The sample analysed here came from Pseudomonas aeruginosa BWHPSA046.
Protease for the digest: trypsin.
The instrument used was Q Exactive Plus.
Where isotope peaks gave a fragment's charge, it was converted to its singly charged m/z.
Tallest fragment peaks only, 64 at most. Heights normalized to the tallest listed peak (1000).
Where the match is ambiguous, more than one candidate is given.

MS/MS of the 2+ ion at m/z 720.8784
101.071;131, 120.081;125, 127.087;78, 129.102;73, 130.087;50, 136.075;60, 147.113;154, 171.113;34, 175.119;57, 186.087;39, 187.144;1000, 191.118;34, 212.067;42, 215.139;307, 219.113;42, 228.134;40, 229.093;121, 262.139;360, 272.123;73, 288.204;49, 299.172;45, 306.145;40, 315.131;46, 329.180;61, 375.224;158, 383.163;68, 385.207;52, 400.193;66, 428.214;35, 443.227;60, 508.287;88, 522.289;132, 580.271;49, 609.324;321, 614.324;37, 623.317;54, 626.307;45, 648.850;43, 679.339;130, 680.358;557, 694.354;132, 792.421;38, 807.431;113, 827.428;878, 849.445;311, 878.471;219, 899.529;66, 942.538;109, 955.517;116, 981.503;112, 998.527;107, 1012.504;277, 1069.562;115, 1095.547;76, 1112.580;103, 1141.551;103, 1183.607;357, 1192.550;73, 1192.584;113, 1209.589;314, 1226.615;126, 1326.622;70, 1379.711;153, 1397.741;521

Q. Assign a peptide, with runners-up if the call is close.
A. TLNNK(carb)FASFIDK
Confidence: high

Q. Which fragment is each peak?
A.
187.144,a2
827.428,y7
680.358,y6
262.139,y2
609.324,y5
1209.589,y10-NH3
215.139,b2
375.224,y3
147.113,y1
522.289,y4
1226.615,y10
120.081,imm F
229.093,internal NN
981.503,y8-NH3
998.527,y8
1112.580,y9
1095.547,y9-NH3
129.102,y1-H2O
400.193,internal NNK(carb)
329.180,b3
443.227,b4
130.087,y1-NH3
219.113,internal FA
228.134,internal LN
306.145,internal FAS
614.324,b5
191.118,internal FA-CO

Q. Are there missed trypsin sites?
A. The peptide contains none.

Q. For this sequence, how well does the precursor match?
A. Theory gives m/z 720.8777; the error is then +0.9 ppm.